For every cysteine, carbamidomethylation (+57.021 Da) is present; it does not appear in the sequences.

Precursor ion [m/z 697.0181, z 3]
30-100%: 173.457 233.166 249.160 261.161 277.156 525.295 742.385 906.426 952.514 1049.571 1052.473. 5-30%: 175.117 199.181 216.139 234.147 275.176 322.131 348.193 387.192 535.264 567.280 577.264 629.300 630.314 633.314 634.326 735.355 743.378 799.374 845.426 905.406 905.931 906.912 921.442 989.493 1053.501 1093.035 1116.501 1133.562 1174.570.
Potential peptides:
  GKEYTVSQM(ox)PPLLQNPDR	90%
Error: +0.7 ppm
Share of listed intensity explained: 21%
Bonds covered: 6 of 17
Source protein: Oligoendopeptidase, M3 family (HMPREF0397_0887, D5RCF2)
Protein positions: 153-170
Species: Fusobacterium nucleatum
Measured neutral mass: 2088.032 Da
Residues the ladder does not order: G1-M9, P11-L12, Q14-N15, P16-D17
Peak labels: y1 at 175.117, y3 at 387.192, y9++ at 525.295, y5 at 629.300, y6 at 742.385, y8 at 952.514, y9 at 1049.571

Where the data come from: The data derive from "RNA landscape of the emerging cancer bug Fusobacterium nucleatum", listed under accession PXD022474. Sample: Fusobacterium nucleatum subsp. nucleatum ATCC 23726. Peptides were generated by digestion with trypsin. Run on Orbitrap Fusion, fragmented with HCD.